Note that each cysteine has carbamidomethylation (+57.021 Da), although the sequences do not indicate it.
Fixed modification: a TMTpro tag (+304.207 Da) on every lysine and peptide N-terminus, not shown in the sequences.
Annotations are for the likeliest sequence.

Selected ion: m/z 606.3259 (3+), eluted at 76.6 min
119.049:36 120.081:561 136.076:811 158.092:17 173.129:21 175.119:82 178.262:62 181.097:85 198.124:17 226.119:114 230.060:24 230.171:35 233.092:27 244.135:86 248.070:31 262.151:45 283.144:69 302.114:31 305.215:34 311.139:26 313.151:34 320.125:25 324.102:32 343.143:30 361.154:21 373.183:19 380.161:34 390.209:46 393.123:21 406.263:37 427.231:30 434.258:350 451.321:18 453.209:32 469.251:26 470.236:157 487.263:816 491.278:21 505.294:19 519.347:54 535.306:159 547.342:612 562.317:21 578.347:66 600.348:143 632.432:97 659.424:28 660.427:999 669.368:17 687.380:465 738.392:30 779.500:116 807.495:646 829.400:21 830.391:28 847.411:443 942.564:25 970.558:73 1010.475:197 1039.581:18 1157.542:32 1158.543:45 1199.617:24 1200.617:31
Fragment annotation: 175.119 -> y(1) +R, 262.151 -> y(2) +S, 390.209 -> y(3) +Q, 487.263 -> y(4) +P, 244.135 -> y(4)++, 600.348 -> y(5) +L, 687.380 -> y(6) +S, 847.411 -> y(7) +C, 1010.475 -> y(8) +Y, 1157.542 -> y(9) +F, 434.258 -> b(1) +E, 547.342 -> b(2) +L, 660.427 -> b(3) +L, 807.495 -> b(4) +F, 970.558 -> b(5) +Y, 158.092 -> y(1)-NH3, 373.183 -> y(3)-NH3, 469.251 -> y(4)-H2O, 470.236 -> y(4)-NH3, 669.368 -> y(6)-H2O, 829.400 -> y(7)-H2O, 830.391 -> y(7)-NH3, 1199.617 -> b(7)-H2O, 406.263 -> a(1), 519.347 -> a(2), 632.432 -> a(3), 779.500 -> a(4), 942.564 -> a(5), 198.124 -> int PQ-CO, 226.119 -> int PQ, 230.060 -> int CS-H2O, 248.070 -> int CS, 283.144 -> int FY-CO, 311.139 -> int FY, 313.151 -> int PQS, 324.102 -> int YC, 343.143 -> int CSL-H2O, 361.154 -> int CSL, 120.081 -> immonium F, 136.076 -> immonium Y, 305.215 -> whole tag, 1158.543 -> y(9) 13C, 1200.617 -> b(7)-H2O 13C
Proposed peptide: ELLFYCSLPQSR (0.99)
Mods: only the fixed ones
Molecular formula: C76[13C]7H130N18[15N]2O23S
Precursor mass error: +2.5 ppm
Matched intensity: 90%
Bonds covered: 11 of 11
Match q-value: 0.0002
From protein: Alpha-1-syntrophin (Snta1, Q61234)
Protein positions: 314-325
Stretches of unproven order: none

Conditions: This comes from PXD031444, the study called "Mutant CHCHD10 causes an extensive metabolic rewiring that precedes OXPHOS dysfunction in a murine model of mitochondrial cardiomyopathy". The sample was obtained from Mus musculus. Experimental condition: material: heart. Digestion enzyme: trypsin. The instrument in this experiment was Orbitrap Fusion Lumos; ions were fragmented by HCD.